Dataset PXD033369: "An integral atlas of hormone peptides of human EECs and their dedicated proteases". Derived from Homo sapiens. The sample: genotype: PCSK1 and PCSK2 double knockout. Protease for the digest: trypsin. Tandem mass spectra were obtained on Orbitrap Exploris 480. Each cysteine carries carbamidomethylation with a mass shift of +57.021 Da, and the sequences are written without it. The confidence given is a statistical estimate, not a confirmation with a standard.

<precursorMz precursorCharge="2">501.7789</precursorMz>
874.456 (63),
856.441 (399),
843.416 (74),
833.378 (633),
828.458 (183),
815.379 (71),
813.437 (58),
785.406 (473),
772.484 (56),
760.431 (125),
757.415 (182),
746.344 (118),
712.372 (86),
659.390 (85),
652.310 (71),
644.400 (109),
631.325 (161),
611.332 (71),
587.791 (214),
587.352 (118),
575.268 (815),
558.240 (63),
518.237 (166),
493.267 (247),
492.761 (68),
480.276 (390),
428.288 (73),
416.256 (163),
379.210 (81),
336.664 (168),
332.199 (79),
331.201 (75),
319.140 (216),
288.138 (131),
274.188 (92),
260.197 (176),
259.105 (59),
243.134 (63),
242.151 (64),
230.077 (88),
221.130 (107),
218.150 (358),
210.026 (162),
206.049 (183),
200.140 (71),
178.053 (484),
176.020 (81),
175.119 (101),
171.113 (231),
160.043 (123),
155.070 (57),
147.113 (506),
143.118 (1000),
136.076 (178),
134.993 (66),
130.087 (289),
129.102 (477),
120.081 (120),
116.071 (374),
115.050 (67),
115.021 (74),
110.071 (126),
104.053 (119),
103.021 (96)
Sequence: (carb)-NFRNPLAK
Est. probability: 80%
Fragment annotation:
147.11  y1+ +K
218.15  y2+ +A
428.29  y4+ +PL
575.27  b4+
288.14  b4++
336.66  b5++ +P
785.41  b6+ +L
856.44  b7+ +A
129.10  y1-H2O+
130.09  y1-NH3+
200.14  y2-H2O+
558.24  b4-NH3+
757.42  a6+
493.27  precursor-NH3++
120.08  immonium F